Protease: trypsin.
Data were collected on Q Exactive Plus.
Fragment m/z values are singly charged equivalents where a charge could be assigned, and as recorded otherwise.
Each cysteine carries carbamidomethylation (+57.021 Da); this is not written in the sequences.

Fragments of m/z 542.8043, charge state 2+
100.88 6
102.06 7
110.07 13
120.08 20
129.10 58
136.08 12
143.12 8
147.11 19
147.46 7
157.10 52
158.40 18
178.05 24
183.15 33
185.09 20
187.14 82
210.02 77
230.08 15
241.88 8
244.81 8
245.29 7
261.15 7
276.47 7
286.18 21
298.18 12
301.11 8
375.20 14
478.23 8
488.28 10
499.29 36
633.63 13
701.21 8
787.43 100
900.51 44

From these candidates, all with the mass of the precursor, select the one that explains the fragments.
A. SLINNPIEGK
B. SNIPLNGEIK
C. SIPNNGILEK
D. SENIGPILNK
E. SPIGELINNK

Select E (SPIGELINNK). Count of matched b and y ions: 2 for A, 2 for B, 4 for C, 3 for D and 9 for E.

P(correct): 0.99
Assignments: y7+ = 787.43; y1-H2O+ = 129.10; a2+ = 157.10; y8+ = 900.51; y9++ = 499.29; b2+ = 185.09; y1+ = 147.11; y3+ = 375.20; b3+ = 298.18; y4+ = 488.28; imm(E) = 102.06; y2+ = 261.15